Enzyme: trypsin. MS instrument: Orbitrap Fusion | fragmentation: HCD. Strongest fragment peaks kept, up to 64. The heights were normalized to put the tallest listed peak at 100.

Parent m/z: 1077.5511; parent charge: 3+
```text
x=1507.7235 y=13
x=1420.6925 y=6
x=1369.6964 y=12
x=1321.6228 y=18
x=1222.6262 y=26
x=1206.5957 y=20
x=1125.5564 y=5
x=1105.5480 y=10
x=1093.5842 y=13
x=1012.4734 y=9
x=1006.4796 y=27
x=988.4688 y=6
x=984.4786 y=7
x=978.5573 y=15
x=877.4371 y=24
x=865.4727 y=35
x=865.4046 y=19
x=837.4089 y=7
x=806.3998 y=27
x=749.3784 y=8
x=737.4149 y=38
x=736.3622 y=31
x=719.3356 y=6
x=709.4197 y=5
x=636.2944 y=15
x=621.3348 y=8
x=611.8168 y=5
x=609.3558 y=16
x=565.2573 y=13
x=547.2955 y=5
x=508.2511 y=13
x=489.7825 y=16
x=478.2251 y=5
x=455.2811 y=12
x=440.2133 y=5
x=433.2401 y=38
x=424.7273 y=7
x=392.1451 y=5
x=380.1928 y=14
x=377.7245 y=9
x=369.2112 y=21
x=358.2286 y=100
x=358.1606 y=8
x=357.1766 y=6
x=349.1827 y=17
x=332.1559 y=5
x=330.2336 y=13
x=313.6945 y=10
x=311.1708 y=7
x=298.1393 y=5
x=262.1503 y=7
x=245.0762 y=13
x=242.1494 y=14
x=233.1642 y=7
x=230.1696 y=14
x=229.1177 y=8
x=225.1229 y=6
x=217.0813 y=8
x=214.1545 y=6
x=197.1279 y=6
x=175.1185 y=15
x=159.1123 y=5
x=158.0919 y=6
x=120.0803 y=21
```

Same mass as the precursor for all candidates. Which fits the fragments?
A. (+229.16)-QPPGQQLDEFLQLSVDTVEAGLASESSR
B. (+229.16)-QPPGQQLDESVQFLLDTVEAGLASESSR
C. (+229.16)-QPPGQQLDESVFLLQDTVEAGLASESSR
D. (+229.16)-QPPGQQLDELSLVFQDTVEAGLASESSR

(A)
Compare the matched b and y ions: 24 for A, 21 for B, 21 for C and 21 for D.

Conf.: secure
Fragment ions:
b1+: 358.23
b5+: 737.41
b6+: 865.47
y10+: 1006.48
y8+: 806.40
b9+: 1222.63
y9+: 877.44
F immonium: 120.08
y12+: 1206.60
y13+: 1321.62
y3+: 349.18
b4+: 609.36
b7+: 978.56
y6+: 636.29
y1+: 175.12
intact tag: 230.17
int. QL: 242.15
int. PPGQ: 380.19
y5+: 565.26
b8+: 1093.58
y15+: 1507.72
int. DE: 245.08
a1+: 330.23
int. PPGQQ: 508.25
b10+: 1369.70
b2+: 455.28
y11+: 1105.55
int. PPGQQL: 621.33
int. LD: 229.12
int. DT: 217.08
y7+: 749.38
int. LDE: 358.16
y2+: 262.15
int. QLD: 357.18
y1-NH3+: 158.09
y14+: 1420.69
int. QL-CO: 214.15
y10-H2O+: 988.47
y3-NH3+: 332.16
a5+: 709.42
y4+: 478.23
int. DEF: 392.15